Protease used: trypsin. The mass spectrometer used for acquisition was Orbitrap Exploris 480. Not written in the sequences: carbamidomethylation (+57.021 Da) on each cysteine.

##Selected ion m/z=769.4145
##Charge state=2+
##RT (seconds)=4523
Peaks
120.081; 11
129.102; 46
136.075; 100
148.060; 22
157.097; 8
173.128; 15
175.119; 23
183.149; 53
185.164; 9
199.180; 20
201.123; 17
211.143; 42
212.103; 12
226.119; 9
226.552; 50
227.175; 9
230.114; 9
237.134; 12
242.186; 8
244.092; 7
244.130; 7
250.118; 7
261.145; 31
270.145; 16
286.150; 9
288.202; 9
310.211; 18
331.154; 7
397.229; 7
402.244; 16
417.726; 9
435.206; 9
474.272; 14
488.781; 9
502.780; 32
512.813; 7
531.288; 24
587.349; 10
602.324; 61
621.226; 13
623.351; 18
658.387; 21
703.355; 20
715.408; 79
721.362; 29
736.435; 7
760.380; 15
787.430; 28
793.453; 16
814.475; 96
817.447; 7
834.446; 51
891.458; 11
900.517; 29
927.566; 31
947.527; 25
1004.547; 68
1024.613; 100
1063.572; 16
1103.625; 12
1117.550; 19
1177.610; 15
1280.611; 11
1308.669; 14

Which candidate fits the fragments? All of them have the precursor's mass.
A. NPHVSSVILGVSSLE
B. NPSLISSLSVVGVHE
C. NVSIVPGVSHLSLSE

Choice A (NPHVSSVILGVSSLE). Matches among the b and y ions: 12 for A, 2 for B and 3 for C.

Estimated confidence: high
Annotation: 148.06 is y1+; 212.10 is b2+; 226.12 is int(GVS-H2O); 244.13 is int(GVS); 261.15 is y2+; 331.15 is b3-H2O+; 417.73 is b8++; 435.21 is y4+; 474.27 is b9++; 502.78 is b10++; 703.36 is b7-H2O+; 721.36 is b7+; 834.45 is b8+; 947.53 is b9+; 1004.55 is b10+; 1103.63 is b11+